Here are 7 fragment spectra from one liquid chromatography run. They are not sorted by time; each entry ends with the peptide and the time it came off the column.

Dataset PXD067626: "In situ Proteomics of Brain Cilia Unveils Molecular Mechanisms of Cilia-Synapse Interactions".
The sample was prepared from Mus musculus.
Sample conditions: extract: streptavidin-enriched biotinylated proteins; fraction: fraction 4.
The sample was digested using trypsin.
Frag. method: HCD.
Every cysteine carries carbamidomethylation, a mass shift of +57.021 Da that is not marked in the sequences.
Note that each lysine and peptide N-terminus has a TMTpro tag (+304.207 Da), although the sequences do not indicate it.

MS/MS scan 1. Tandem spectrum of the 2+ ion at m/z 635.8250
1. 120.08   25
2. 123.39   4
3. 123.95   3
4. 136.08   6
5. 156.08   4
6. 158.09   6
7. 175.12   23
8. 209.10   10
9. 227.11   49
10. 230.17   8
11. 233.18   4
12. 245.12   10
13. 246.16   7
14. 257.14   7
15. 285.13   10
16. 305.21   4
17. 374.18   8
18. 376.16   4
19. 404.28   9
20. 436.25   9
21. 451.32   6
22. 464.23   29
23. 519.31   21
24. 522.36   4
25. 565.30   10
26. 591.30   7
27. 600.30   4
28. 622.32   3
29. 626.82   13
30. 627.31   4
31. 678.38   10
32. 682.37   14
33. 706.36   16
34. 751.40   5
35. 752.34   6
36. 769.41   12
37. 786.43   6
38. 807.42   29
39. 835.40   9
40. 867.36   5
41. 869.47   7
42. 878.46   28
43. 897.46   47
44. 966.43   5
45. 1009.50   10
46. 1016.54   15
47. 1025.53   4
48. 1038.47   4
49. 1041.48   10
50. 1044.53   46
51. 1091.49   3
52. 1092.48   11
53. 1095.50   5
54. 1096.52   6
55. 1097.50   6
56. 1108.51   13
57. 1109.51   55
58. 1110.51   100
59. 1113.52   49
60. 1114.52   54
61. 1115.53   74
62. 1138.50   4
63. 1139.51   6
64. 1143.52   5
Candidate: MELEAMSR, probability 99%
Fragment annotation:
1. 120.08   25 (?)
2. 123.39   4 (?)
3. 123.95   3 (?)
4. 136.08   6 (?)
5. 156.08   4 (?)
6. 158.09   6 (y1-NH3)
7. 175.12   23 (y1)
8. 209.10   10 (?)
9. 227.11   49 (?)
10. 230.17   8 (?)
11. 233.18   4 (?)
12. 245.12   10 (y2-NH3)
13. 246.16   7 (?)
14. 257.14   7 (?)
15. 285.13   10 (?)
16. 305.21   4 (whole tag)
17. 374.18   8 (?)
18. 376.16   4 (y3-NH3)
19. 404.28   9 (?)
20. 436.25   9 (b1)
21. 451.32   6 (?)
22. 464.23   29 (y4)
23. 519.31   21 (?)
24. 522.36   4 (?)
25. 565.30   10 (b2)
26. 591.30   7 (?)
27. 600.30   4 (?)
28. 622.32   3 (?)
29. 626.82   13 (precursor-H2O++)
30. 627.31   4 (precursor-NH3++)
31. 678.38   10 (b3)
32. 682.37   14 (?)
33. 706.36   16 (y6)
34. 751.40   5 (?)
35. 752.34   6 (?)
36. 769.41   12 (?)
37. 786.43   6 (?)
38. 807.42   29 (b4)
39. 835.40   9 (y7)
40. 867.36   5 (?)
41. 869.47   7 (?)
42. 878.46   28 (b5)
43. 897.46   47 (?)
44. 966.43   5 (?)
45. 1009.50   10 (b6)
46. 1016.54   15 (?)
47. 1025.53   4 (?)
48. 1038.47   4 (?)
49. 1041.48   10 (?)
50. 1044.53   46 (?)
51. 1091.49   3 (?)
52. 1092.48   11 (?)
53. 1095.50   5 (?)
54. 1096.52   6 (?)
55. 1097.50   6 (?)
56. 1108.51   13 (?)
57. 1109.51   55 (?)
58. 1110.51   100 (?)
59. 1113.52   49 (?)
60. 1114.52   54 (?)
61. 1115.53   74 (?)
62. 1138.50   4 (?)
63. 1139.51   6 (?)
64. 1143.52   5 (?)
RT: 42.4 min

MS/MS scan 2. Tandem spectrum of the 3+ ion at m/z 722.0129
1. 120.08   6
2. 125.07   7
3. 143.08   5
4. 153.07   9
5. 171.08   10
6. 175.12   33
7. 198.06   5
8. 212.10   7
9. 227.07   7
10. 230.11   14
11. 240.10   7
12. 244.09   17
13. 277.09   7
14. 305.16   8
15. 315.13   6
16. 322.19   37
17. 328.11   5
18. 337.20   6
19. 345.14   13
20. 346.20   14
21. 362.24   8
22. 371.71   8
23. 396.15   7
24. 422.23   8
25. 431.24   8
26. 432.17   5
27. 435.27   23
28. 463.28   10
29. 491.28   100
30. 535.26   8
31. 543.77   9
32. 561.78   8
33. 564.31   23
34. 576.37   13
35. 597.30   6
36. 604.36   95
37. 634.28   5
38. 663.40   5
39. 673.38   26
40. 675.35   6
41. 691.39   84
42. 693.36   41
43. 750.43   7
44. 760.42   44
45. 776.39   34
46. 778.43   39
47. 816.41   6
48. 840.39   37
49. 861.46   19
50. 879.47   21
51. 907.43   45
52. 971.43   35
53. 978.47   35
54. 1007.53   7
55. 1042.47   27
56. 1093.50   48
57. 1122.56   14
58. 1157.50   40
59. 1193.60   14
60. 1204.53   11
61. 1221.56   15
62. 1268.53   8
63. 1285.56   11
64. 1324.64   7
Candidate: GEISSTQDAMM[Oxidation]EEIFR, probability 98%
Fragment annotation:
1. 120.08   6 (immonium F)
2. 125.07   7 (?)
3. 143.08   5 (?)
4. 153.07   9 (?)
5. 171.08   10 (?)
6. 175.12   33 (y1)
7. 198.06   5 (?)
8. 212.10   7 (internal-TQ-H2O)
9. 227.07   7 (?)
10. 230.11   14 (internal-TQ)
11. 240.10   7 (?)
12. 244.09   17 (internal-QD)
13. 277.09   7 (internal-M[Oxidation]E)
14. 305.16   8 (y2-NH3)
15. 315.13   6 (internal-QDA)
16. 322.19   37 (y2)
17. 328.11   5 (?)
18. 337.20   6 (?)
19. 345.14   13 (internal-TQD)
20. 346.20   14 (?)
21. 362.24   8 (b1)
22. 371.71   8 (?)
23. 396.15   7 (?)
24. 422.23   8 (?)
25. 431.24   8 (?)
26. 432.17   5 (internal-STQD)
27. 435.27   23 (y3)
28. 463.28   10 (a2)
29. 491.28   100 (b2)
30. 535.26   8 (?)
31. 543.77   9 (?)
32. 561.78   8 (?)
33. 564.31   23 (y4)
34. 576.37   13 (a3)
35. 597.30   6 (?)
36. 604.36   95 (b3)
37. 634.28   5 (y10-H2O++)
38. 663.40   5 (a4)
39. 673.38   26 (b4-H2O)
40. 675.35   6 (y5-H2O)
41. 691.39   84 (b4)
42. 693.36   41 (y5)
43. 750.43   7 (a5)
44. 760.42   44 (b5-H2O)
45. 776.39   34 (y6-CH4SO)
46. 778.43   39 (b5)
47. 816.41   6 (?)
48. 840.39   37 (y6)
49. 861.46   19 (b6-H2O)
50. 879.47   21 (b6)
51. 907.43   45 (y7-CH4SO)
52. 971.43   35 (y7)
53. 978.47   35 (y8-CH4SO)
54. 1007.53   7 (b7)
55. 1042.47   27 (y8)
56. 1093.50   48 (y9-CH4SO)
57. 1122.56   14 (b8)
58. 1157.50   40 (y9)
59. 1193.60   14 (b9)
60. 1204.53   11 (?)
61. 1221.56   15 (y10-CH4SO)
62. 1268.53   8 (y10-NH3)
63. 1285.56   11 (y10)
64. 1324.64   7 (b10)
RT: 67.3 min

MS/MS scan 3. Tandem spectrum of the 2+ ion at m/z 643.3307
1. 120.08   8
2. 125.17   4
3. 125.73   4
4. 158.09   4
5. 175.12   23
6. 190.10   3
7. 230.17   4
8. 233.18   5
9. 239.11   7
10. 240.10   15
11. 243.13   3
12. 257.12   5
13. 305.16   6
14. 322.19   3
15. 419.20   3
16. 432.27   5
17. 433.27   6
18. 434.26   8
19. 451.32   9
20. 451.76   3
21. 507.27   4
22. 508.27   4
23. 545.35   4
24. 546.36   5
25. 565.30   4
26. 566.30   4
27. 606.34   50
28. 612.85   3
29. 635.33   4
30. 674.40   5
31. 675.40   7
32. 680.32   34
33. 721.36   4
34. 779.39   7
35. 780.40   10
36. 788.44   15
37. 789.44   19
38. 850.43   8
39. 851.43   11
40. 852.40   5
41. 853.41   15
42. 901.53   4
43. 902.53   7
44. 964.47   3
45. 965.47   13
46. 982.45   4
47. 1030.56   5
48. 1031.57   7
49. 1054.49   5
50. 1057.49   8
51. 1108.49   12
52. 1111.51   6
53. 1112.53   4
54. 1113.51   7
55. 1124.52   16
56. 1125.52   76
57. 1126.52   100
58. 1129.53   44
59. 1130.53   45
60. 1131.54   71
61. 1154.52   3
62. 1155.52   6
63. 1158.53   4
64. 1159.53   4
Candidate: EMDVANFR, probability 99%
Fragment annotation:
1. 120.08   8 (immonium F)
2. 125.17   4 (?)
3. 125.73   4 (?)
4. 158.09   4 (y1-NH3)
5. 175.12   23 (y1)
6. 190.10   3 (?)
7. 230.17   4 (?)
8. 233.18   5 (?)
9. 239.11   7 (?)
10. 240.10   15 (?)
11. 243.13   3 (?)
12. 257.12   5 (?)
13. 305.16   6 (y2-NH3)
14. 322.19   3 (y2)
15. 419.20   3 (y3-NH3)
16. 432.27   5 (?)
17. 433.27   6 (?)
18. 434.26   8 (b1)
19. 451.32   9 (?)
20. 451.76   3 (?)
21. 507.27   4 (y4)
22. 508.27   4 (?)
23. 545.35   4 (?)
24. 546.36   5 (?)
25. 565.30   4 (b2)
26. 566.30   4 (?)
27. 606.34   50 (y5)
28. 612.85   3 (?)
29. 635.33   4 (?)
30. 674.40   5 (?)
31. 675.40   7 (?)
32. 680.32   34 (b3)
33. 721.36   4 (y6)
34. 779.39   7 (b4)
35. 780.40   10 (?)
36. 788.44   15 (?)
37. 789.44   19 (?)
38. 850.43   8 (b5)
39. 851.43   11 (?)
40. 852.40   5 (y7)
41. 853.41   15 (?)
42. 901.53   4 (?)
43. 902.53   7 (?)
44. 964.47   3 (b6)
45. 965.47   13 (?)
46. 982.45   4 (?)
47. 1030.56   5 (?)
48. 1031.57   7 (?)
49. 1054.49   5 (?)
50. 1057.49   8 (?)
51. 1108.49   12 (?)
52. 1111.51   6 (?)
53. 1112.53   4 (?)
54. 1113.51   7 (?)
55. 1124.52   16 (?)
56. 1125.52   76 (?)
57. 1126.52   100 (?)
58. 1129.53   44 (?)
59. 1130.53   45 (?)
60. 1131.54   71 (?)
61. 1154.52   3 (?)
62. 1155.52   6 (?)
63. 1158.53   4 (?)
64. 1159.53   4 (?)
RT: 42.5 min

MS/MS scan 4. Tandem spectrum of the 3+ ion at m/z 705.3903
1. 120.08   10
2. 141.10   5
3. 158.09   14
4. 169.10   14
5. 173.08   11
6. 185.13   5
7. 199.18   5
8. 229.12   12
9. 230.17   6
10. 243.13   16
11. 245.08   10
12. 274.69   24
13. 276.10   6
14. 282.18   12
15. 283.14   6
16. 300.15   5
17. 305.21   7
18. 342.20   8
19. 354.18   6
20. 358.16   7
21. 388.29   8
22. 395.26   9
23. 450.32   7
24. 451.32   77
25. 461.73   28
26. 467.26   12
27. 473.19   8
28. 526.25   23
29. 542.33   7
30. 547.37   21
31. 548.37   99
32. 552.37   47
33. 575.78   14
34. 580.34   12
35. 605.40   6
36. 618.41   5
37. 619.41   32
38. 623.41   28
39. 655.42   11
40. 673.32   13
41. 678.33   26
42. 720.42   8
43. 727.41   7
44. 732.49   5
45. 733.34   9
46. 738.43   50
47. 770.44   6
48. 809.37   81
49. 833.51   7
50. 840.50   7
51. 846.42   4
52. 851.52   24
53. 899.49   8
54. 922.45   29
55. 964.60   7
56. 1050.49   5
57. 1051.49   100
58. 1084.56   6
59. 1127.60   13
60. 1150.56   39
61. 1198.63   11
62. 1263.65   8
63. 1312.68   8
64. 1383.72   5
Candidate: EEDMLEVLLDATK, probability 99%
Fragment annotation:
1. 120.08   10 (?)
2. 141.10   5 (?)
3. 158.09   14 (?)
4. 169.10   14 (?)
5. 173.08   11 (?)
6. 185.13   5 (?)
7. 199.18   5 (?)
8. 229.12   12 (internal-EV)
9. 230.17   6 (?)
10. 243.13   16 (internal-LE)
11. 245.08   10 (internal-ED)
12. 274.69   24 (?)
13. 276.10   6 (?)
14. 282.18   12 (?)
15. 283.14   6 (?)
16. 300.15   5 (internal-LDA)
17. 305.21   7 (whole tag)
18. 342.20   8 (internal-LEV)
19. 354.18   6 (?)
20. 358.16   7 (?)
21. 388.29   8 (?)
22. 395.26   9 (?)
23. 450.32   7 (?)
24. 451.32   77 (y1)
25. 461.73   28 (?)
26. 467.26   12 (?)
27. 473.19   8 (?)
28. 526.25   23 (?)
29. 542.33   7 (?)
30. 547.37   21 (?)
31. 548.37   99 (?)
32. 552.37   47 (y2)
33. 575.78   14 (?)
34. 580.34   12 (?)
35. 605.40   6 (y3-H2O)
36. 618.41   5 (?)
37. 619.41   32 (?)
38. 623.41   28 (y3)
39. 655.42   11 (?)
40. 673.32   13 (?)
41. 678.33   26 (b3)
42. 720.42   8 (y4-H2O)
43. 727.41   7 (?)
44. 732.49   5 (?)
45. 733.34   9 (?)
46. 738.43   50 (y4)
47. 770.44   6 (?)
48. 809.37   81 (b4)
49. 833.51   7 (y5-H2O)
50. 840.50   7 (?)
51. 846.42   4 (?)
52. 851.52   24 (y5)
53. 899.49   8 (?)
54. 922.45   29 (b5)
55. 964.60   7 (y6)
56. 1050.49   5 (?)
57. 1051.49   100 (b6)
58. 1084.56   6 (?)
59. 1127.60   13 (?)
60. 1150.56   39 (b7)
61. 1198.63   11 (?)
62. 1263.65   8 (b8)
63. 1312.68   8 (?)
64. 1383.72   5 (?)
RT: 84.3 min

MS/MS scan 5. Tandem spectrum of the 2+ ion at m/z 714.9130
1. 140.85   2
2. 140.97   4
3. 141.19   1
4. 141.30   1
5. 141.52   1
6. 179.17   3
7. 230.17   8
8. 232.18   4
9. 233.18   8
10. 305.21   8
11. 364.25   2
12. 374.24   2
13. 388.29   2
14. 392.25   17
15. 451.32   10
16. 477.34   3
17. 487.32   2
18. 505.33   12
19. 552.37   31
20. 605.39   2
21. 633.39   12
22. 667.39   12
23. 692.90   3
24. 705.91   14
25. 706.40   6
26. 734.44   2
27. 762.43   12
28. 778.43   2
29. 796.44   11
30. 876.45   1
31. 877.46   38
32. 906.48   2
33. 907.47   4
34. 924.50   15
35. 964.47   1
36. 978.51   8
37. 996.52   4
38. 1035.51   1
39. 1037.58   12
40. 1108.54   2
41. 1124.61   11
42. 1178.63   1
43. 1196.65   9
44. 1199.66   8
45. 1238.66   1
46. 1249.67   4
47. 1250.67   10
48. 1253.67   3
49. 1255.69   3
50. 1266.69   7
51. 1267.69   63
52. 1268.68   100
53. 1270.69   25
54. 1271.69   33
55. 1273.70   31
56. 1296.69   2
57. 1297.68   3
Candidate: SIQEDTK, probability 99%
Fragment annotation:
1. 140.85   2 (?)
2. 140.97   4 (?)
3. 141.19   1 (?)
4. 141.30   1 (?)
5. 141.52   1 (?)
6. 179.17   3 (?)
7. 230.17   8 (?)
8. 232.18   4 (?)
9. 233.18   8 (?)
10. 305.21   8 (whole tag)
11. 364.25   2 (a1)
12. 374.24   2 (?)
13. 388.29   2 (?)
14. 392.25   17 (b1)
15. 451.32   10 (y1)
16. 477.34   3 (a2)
17. 487.32   2 (b2-H2O)
18. 505.33   12 (b2)
19. 552.37   31 (y2)
20. 605.39   2 (a3)
21. 633.39   12 (b3)
22. 667.39   12 (y3)
23. 692.90   3 (?)
24. 705.91   14 (precursor-H2O++)
25. 706.40   6 (precursor-NH3++)
26. 734.44   2 (a4)
27. 762.43   12 (b4)
28. 778.43   2 (y4-H2O)
29. 796.44   11 (y4)
30. 876.45   1 (?)
31. 877.46   38 (b5)
32. 906.48   2 (y5-H2O)
33. 907.47   4 (y5-NH3)
34. 924.50   15 (y5)
35. 964.47   1 (?)
36. 978.51   8 (b6)
37. 996.52   4 (?)
38. 1035.51   1 (?)
39. 1037.58   12 (y6)
40. 1108.54   2 (?)
41. 1124.61   11 (?)
42. 1178.63   1 (?)
43. 1196.65   9 (?)
44. 1199.66   8 (?)
45. 1238.66   1 (?)
46. 1249.67   4 (?)
47. 1250.67   10 (?)
48. 1253.67   3 (?)
49. 1255.69   3 (?)
50. 1266.69   7 (?)
51. 1267.69   63 (?)
52. 1268.68   100 (?)
53. 1270.69   25 (?)
54. 1271.69   33 (?)
55. 1273.70   31 (?)
56. 1296.69   2 (?)
57. 1297.68   3 (?)
RT: 22.2 min

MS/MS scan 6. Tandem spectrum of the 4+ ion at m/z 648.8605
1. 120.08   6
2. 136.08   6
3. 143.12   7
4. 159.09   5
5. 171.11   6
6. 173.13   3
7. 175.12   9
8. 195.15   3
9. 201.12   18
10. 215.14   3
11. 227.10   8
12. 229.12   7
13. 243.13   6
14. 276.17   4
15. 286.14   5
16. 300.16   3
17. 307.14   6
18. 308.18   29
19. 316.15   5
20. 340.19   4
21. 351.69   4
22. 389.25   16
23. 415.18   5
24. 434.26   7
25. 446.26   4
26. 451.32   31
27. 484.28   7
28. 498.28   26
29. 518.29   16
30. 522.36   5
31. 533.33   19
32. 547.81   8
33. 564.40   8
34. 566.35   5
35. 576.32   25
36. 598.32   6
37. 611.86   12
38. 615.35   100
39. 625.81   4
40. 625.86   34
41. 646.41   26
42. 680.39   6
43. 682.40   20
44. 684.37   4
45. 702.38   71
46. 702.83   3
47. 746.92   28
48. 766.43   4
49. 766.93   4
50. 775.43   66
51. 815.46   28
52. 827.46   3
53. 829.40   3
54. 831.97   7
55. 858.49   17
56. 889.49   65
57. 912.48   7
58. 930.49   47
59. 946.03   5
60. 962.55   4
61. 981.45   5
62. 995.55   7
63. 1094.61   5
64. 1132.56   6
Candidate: EVLPDHVGVLEGIDLSPEITR, probability 99%
Fragment annotation:
1. 120.08   6 (?)
2. 136.08   6 (?)
3. 143.12   7 (internal-GI-CO)
4. 159.09   5 (?)
5. 171.11   6 (internal-GI)
6. 173.13   3 (internal-LS-CO)
7. 175.12   9 (y1)
8. 195.15   3 (?)
9. 201.12   18 (internal-LS)
10. 215.14   3 (internal-IT)
11. 227.10   8 (internal-PE)
12. 229.12   7 (internal-ID)
13. 243.13   6 (internal-LE)
14. 276.17   4 (y2)
15. 286.14   5 (internal-GID)
16. 300.16   3 (internal-LEG)
17. 307.14   6 (?)
18. 308.18   29 (y5++)
19. 316.15   5 (internal-DLS)
20. 340.19   4 (internal-PEI)
21. 351.69   4 (y6++)
22. 389.25   16 (y3)
23. 415.18   5 (internal-EGID)
24. 434.26   7 (b1)
25. 446.26   4 (?)
26. 451.32   31 (?)
27. 484.28   7 (?)
28. 498.28   26 (b6++)
29. 518.29   16 (y4)
30. 522.36   5 (?)
31. 533.33   19 (b2)
32. 547.81   8 (b7++)
33. 564.40   8 (?)
34. 566.35   5 (?)
35. 576.32   25 (b8++)
36. 598.32   6 (y5-NH3)
37. 611.86   12 (?)
38. 615.35   100 (y5)
39. 625.81   4 (?)
40. 625.86   34 (b9++)
41. 646.41   26 (b3)
42. 680.39   6 (?)
43. 682.40   20 (b10++)
44. 684.37   4 (y6-H2O)
45. 702.38   71 (y6)
46. 702.83   3 (?)
47. 746.92   28 (b11++)
48. 766.43   4 (b12-H2O++)
49. 766.93   4 (b12-H2O++ isotope)
50. 775.43   66 (b12++)
51. 815.46   28 (y7)
52. 827.46   3 (?)
53. 829.40   3 (?)
54. 831.97   7 (b13++)
55. 858.49   17 (b5)
56. 889.49   65 (b14++)
57. 912.48   7 (y8-H2O)
58. 930.49   47 (y8)
59. 946.03   5 (b15++)
60. 962.55   4 (?)
61. 981.45   5 (?)
62. 995.55   7 (b6)
63. 1094.61   5 (b7)
64. 1132.56   6 (?)
RT: 78.3 min

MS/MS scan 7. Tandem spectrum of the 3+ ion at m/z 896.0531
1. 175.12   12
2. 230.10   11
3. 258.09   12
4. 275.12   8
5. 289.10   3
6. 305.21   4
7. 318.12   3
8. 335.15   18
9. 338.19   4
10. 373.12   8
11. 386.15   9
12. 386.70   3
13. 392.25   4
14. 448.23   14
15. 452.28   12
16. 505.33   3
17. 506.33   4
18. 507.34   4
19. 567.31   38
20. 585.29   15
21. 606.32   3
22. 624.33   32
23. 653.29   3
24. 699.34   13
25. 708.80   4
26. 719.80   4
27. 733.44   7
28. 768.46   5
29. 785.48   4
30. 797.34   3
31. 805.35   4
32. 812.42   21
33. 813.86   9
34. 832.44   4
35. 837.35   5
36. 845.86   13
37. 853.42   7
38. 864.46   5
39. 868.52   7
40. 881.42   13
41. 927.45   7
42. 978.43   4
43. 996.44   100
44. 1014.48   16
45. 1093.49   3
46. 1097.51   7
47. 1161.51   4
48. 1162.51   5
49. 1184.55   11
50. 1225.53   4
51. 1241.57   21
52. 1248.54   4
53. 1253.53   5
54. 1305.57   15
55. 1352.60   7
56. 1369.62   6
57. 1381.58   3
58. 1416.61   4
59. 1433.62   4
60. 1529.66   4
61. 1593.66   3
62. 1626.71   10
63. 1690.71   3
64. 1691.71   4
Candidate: FDGPCDPCQGSM[Oxidation]SDLNHICR, probability 99%
Fragment annotation:
1. 175.12   12 (y1)
2. 230.10   11 (internal-PC-CO)
3. 258.09   12 (internal-PC)
4. 275.12   8 (?)
5. 289.10   3 (internal-CQ)
6. 305.21   4 (whole tag)
7. 318.12   3 (y2-NH3)
8. 335.15   18 (y2)
9. 338.19   4 (?)
10. 373.12   8 (internal-PCD)
11. 386.15   9 (internal-PCQ)
12. 386.70   3 (?)
13. 392.25   4 (?)
14. 448.23   14 (y3)
15. 452.28   12 (b1)
16. 505.33   3 (?)
17. 506.33   4 (?)
18. 507.34   4 (?)
19. 567.31   38 (b2)
20. 585.29   15 (y4)
21. 606.32   3 (b3-H2O)
22. 624.33   32 (b3)
23. 653.29   3 (y11++)
24. 699.34   13 (y5)
25. 708.80   4 (y12-NH3++)
26. 719.80   4 (?)
27. 733.44   7 (?)
28. 768.46   5 (?)
29. 785.48   4 (?)
30. 797.34   3 (y13++)
31. 805.35   4 (?)
32. 812.42   21 (y6)
33. 813.86   9 (y14-CH4SO++)
34. 832.44   4 (?)
35. 837.35   5 (y14-NH3++)
36. 845.86   13 (y14++)
37. 853.42   7 (a5)
38. 864.46   5 (?)
39. 868.52   7 (?)
40. 881.42   13 (b5)
41. 927.45   7 (y7)
42. 978.43   4 (b6-H2O)
43. 996.44   100 (b6)
44. 1014.48   16 (y8)
45. 1093.49   3 (b7)
46. 1097.51   7 (y9-CH4SO)
47. 1161.51   4 (y9)
48. 1162.51   5 (y9 isotope)
49. 1184.55   11 (y10-CH4SO)
50. 1225.53   4 (a8)
51. 1241.57   21 (y11-CH4SO)
52. 1248.54   4 (y10)
53. 1253.53   5 (b8)
54. 1305.57   15 (y11)
55. 1352.60   7 (?)
56. 1369.62   6 (y12-CH4SO)
57. 1381.58   3 (b9)
58. 1416.61   4 (y12-NH3)
59. 1433.62   4 (y12)
60. 1529.66   4 (y13-CH4SO)
61. 1593.66   3 (y13)
62. 1626.71   10 (y14-CH4SO)
63. 1690.71   3 (y14)
64. 1691.71   4 (y14 isotope)
RT: 43.6 min